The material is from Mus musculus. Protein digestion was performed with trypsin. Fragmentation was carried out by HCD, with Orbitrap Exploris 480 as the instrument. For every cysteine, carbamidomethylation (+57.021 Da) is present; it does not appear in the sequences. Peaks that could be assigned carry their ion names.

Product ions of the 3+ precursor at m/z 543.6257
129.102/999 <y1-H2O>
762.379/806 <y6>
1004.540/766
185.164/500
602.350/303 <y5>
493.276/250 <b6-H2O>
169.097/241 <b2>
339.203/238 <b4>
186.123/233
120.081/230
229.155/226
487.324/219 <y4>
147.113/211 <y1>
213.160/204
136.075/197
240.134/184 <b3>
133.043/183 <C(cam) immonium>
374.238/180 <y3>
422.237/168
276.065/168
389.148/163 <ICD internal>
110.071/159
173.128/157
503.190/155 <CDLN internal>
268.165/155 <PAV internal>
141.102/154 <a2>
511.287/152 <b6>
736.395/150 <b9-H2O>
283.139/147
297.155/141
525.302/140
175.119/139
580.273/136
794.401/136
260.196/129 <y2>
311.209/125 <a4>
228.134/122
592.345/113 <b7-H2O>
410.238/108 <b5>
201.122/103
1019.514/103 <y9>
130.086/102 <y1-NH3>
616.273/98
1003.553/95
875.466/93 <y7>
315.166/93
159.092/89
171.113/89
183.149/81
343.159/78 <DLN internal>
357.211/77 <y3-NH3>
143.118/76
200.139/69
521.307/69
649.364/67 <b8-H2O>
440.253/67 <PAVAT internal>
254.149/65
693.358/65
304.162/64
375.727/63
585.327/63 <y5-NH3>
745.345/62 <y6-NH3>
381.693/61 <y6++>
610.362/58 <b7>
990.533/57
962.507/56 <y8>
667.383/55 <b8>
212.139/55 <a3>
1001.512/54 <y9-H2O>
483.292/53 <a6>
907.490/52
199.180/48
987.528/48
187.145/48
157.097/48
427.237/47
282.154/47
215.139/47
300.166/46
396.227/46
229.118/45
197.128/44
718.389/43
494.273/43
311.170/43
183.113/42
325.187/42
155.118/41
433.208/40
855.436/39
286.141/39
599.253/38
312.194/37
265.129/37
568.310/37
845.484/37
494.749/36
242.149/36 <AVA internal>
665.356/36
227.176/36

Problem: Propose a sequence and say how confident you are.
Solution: APAVATVGSICDLNLK (0.99)

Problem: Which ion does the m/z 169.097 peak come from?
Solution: What appears at m/z 169.097 is b2, namely the first 2 residues (AP), charge 1+.

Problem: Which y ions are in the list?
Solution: y1, y2, y3, y4, y5, y6, y7, y8 and y9.